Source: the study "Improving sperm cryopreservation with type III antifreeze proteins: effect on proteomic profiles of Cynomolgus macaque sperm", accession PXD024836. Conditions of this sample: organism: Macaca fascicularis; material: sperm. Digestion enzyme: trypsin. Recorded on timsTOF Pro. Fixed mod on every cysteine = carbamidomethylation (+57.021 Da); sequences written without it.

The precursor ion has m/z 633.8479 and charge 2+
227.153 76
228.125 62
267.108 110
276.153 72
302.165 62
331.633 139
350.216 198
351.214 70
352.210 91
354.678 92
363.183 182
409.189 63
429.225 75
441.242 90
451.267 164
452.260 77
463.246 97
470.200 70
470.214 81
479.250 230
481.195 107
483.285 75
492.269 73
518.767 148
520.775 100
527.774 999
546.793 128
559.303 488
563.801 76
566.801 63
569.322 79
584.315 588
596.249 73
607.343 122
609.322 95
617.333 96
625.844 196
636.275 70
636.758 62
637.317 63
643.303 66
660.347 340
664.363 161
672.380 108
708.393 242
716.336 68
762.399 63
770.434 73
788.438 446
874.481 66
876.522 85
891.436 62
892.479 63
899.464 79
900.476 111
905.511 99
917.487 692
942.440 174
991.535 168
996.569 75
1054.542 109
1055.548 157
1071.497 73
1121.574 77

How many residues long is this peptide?
It has 11 residues.

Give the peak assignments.
ion	m/z
y2 +EK	276.153
y3 +S	363.183
y5 +PV	559.303
y6 +T	660.347
y7 +K	788.438
y8 +E	917.487
y9 +H	1054.542
y9^2	527.774
y10^2 +L	584.315
b3 +VLH	350.216
b4 +E	479.250
b5 +K	607.343
b6 +T	708.393
b9 +PVS	991.535
y7-H2O	770.434
y8-H2O	899.464
y9-H2O^2	518.767
int HE	267.108

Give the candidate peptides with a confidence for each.
VLHEKTPVSEK 99%